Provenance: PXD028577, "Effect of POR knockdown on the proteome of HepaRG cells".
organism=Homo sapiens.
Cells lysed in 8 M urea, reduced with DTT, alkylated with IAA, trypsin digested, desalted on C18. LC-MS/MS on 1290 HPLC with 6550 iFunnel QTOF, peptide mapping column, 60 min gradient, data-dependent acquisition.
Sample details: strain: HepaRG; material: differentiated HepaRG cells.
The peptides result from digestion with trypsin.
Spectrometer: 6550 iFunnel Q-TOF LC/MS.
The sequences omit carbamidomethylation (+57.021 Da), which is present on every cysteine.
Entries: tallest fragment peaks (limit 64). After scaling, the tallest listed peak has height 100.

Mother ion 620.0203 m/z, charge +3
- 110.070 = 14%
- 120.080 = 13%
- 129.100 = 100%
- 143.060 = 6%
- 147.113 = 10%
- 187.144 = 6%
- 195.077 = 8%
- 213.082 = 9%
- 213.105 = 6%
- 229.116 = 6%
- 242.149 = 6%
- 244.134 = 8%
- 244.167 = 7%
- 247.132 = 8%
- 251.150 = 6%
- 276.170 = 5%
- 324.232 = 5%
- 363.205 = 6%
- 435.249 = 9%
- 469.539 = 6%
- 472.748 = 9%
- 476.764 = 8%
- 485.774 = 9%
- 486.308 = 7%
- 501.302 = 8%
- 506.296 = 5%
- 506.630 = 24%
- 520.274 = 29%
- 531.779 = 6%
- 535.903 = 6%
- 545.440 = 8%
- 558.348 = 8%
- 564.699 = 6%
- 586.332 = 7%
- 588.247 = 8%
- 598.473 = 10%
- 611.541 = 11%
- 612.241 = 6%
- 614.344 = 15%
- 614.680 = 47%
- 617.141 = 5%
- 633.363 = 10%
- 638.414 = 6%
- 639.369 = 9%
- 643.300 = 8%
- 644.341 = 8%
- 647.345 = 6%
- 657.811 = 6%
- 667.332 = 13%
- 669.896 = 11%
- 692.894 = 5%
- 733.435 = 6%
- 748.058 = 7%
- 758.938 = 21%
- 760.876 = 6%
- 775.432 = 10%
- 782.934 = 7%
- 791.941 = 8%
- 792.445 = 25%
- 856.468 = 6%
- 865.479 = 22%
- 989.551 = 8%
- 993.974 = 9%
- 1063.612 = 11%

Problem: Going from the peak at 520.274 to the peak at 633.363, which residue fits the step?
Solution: Subtraction gives 113.089, which matches the residue mass of leucine or isoleucine (L/I) (113.084).

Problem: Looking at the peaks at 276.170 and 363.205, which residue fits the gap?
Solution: Measured gap 87.035 versus residue mass 87.032: a match to serine (S).

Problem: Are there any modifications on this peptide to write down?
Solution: Nope.

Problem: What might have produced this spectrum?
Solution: KFSLDALITHVLPFEK
Confidence: 99%

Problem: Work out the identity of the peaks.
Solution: y1 = 147.11, y4 = 520.27, y5 = 633.36, y7^2 = 435.25, y8^2 = 485.77, y15^2 = 865.48, b2 = 276.17, b3 = 363.21, b7 = 775.43, b9 = 989.55, b12^2 = 669.90, b14^2 = 791.94, b15^2 = 856.47, y8-H2O^2 = 476.76, b6-H2O = 644.34, b14-H2O^2 = 782.93, precursor-NH3^3 = 614.34, imm H = 110.07, imm F = 120.08

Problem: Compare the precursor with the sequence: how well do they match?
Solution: That is an error of -0.5 ppm, since the calculated m/z is 620.0206.

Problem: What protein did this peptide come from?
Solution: Alcohol dehydrogenase 1A (ADH1A, P07327), residues 340 to 355; the same sequence is also encoded elsewhere (other genes: 1).

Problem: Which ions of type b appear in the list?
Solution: b2, b3, b7, b9, b12, b14 and b15.